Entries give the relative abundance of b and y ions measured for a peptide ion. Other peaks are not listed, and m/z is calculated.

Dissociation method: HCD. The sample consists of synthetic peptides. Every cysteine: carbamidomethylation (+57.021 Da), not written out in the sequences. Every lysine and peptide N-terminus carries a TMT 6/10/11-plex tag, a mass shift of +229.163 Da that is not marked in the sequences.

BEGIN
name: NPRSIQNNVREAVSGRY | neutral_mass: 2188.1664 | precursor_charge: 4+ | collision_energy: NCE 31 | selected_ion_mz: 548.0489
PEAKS
- 796.911[62%] = y14++
- 781.384[38%] = y7
- 753.395[12%] = y13++
- 696.853[62%] = y12++
- 652.341[38%] = y6
- 632.823[38%] = y11++
- 626.852[25%] = b9++
- 618.004[38%] = b15+++
- 615.994[38%] = y16+++
- 598.997[25%] = b14+++
- 581.304[38%] = y5
- 577.317[100%] = b8++
- 575.802[12%] = y10++
- 569.987[38%] = b13+++
- 536.964[12%] = b12+++
- 520.296[62%] = b7++
- 518.780[12%] = y9++
- 513.285[25%] = b11+++
- 482.236[62%] = y4
- 470.271[50%] = b10+++
- 463.274[25%] = b6++
- 399.245[12%] = b5++
- 344.213[50%] = b1
- 342.703[12%] = b4++
- 299.187[38%] = b3++
- 182.081[38%] = y1
END

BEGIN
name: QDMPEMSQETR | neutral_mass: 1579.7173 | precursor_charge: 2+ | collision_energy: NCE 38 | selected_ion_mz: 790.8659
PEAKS
- 1305.565[4%] = b9
- 1223.503[11%] = y10
- 1176.523[4%] = b8
- 1108.476[42%] = y9
- 1048.464[6%] = b7
- 977.436[28%] = y8
- 961.432[12%] = b6
- 880.383[2%] = y7
- 830.392[28%] = b5
- 751.340[18%] = y6
- 701.349[4%] = b4
- 620.300[7%] = y5
- 604.296[37%] = b3
- 533.268[3%] = y4
- 473.256[100%] = b2
- 358.229[22%] = b1
- 276.167[45%] = y2
- 175.119[30%] = y1
END

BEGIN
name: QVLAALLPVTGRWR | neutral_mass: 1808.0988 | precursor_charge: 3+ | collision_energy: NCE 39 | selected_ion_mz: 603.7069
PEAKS
- 1097.658[1%] = y9
- 984.574[4%] = y8
- 938.624[7%] = b7
- 871.490[51%] = y7
- 825.540[51%] = b6
- 818.001[3%] = b13++
- 774.437[5%] = y6
- 726.446[9%] = y13++
- 724.961[7%] = b12++
- 712.456[100%] = b5
- 676.912[7%] = y12++
- 675.369[9%] = y5
- 641.418[46%] = b4
- 620.370[4%] = y11++
- 584.851[3%] = y10++
- 574.321[5%] = y4
- 570.381[20%] = b3
- 549.333[3%] = y9++
- 492.791[14%] = y8++
- 457.297[20%] = b2
- 436.248[80%] = y7++
- 387.722[1%] = y6++
- 361.198[6%] = y2
- 358.229[17%] = b1
- 338.188[3%] = y5++
- 287.664[1%] = y4++
- 175.119[14%] = y1
END

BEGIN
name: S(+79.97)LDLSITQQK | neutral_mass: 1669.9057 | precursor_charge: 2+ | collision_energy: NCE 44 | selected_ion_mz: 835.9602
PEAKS
- 1046.641[9%] = y7
- 933.557[10%] = y6
- 846.525[9%] = y5
- 733.441[29%] = y4
- 632.393[25%] = y3
- 625.280[14%] = b3
- 504.334[43%] = y2
- 397.169[24%] = b1
- 376.276[100%] = y1
END

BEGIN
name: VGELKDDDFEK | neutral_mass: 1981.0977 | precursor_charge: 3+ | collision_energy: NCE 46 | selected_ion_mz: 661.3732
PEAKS
- 1330.725[2%] = b8
- 997.468[12%] = y6
- 882.441[16%] = y5
- 803.922[1%] = b10++
- 767.414[23%] = y4
- 734.408[2%] = y8++
- 677.866[1%] = y7++
- 665.866[21%] = b8++
- 652.387[52%] = y3
- 628.387[23%] = b4
- 608.353[12%] = b7++
- 550.839[10%] = b6++
- 515.303[100%] = b3
- 505.318[27%] = y2
- 493.326[5%] = b5++
- 386.260[42%] = b2
- 376.276[76%] = y1
- 329.239[53%] = b1
END

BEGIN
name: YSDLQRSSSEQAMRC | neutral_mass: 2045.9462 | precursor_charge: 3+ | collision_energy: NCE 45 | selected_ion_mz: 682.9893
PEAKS
- 1055.424[10%] = y9
- 968.392[6%] = y8
- 881.360[6%] = y7
- 836.435[9%] = b5
- 794.328[3%] = y6
- 791.389[4%] = b12++
- 755.870[11%] = b11++
- 726.838[6%] = y12++
- 708.377[19%] = b4
- 691.841[14%] = b10++
- 665.286[11%] = y5
- 627.320[3%] = b9++
- 595.292[100%] = b3
- 583.804[3%] = b8++
- 537.227[4%] = y4
- 480.266[11%] = b2
- 466.190[6%] = y3
- 393.234[15%] = b1
- 335.150[5%] = y2
- 179.048[35%] = y1
END

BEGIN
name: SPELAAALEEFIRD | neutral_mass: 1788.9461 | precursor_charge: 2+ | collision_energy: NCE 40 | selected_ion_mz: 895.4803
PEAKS
- 1473.758[35%] = y13
- 1387.731[2%] = b11
- 1376.706[6%] = y12
- 1247.663[17%] = y11
- 1240.662[9%] = b10
- 1134.579[17%] = y10
- 1111.620[8%] = b9
- 1063.542[15%] = y9
- 992.505[11%] = y8
- 982.577[10%] = b8
- 921.468[7%] = y7
- 869.493[40%] = b7
- 828.962[3%] = b13++
- 808.384[6%] = y6
- 798.456[30%] = b6
- 727.419[33%] = b5
- 679.341[24%] = y5
- 656.382[30%] = b4
- 550.298[32%] = y4
- 543.298[48%] = b3
- 532.275[1%] = y9++
- 461.237[1%] = y7++
- 403.230[8%] = y3
- 317.202[100%] = b1
- 290.146[13%] = y2
END

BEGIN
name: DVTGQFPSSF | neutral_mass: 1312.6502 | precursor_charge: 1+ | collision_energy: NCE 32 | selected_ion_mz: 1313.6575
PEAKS
- 1148.578[3%] = b9
- 1061.547[5%] = b8
- 974.514[3%] = b7
- 877.462[64%] = b6
- 730.393[100%] = b5
- 602.335[17%] = b4
- 584.271[5%] = y5
- 545.313[18%] = b3
- 444.266[18%] = b2
- 437.203[12%] = y4
- 345.197[18%] = b1
END

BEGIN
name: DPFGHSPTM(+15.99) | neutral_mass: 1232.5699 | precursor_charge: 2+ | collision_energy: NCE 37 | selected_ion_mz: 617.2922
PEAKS
- 889.387[2%] = y8
- 870.431[27%] = b6
- 783.399[44%] = b5
- 646.340[100%] = b4
- 589.318[26%] = b3
- 588.245[1%] = y5
- 534.769[5%] = b8++
- 484.245[12%] = b7++
- 451.186[13%] = y4
- 442.250[7%] = b2
- 435.719[32%] = b6++
- 392.203[26%] = b5++
- 364.154[54%] = y3
- 345.197[85%] = b1
- 267.101[39%] = y2
- 166.053[31%] = y1
END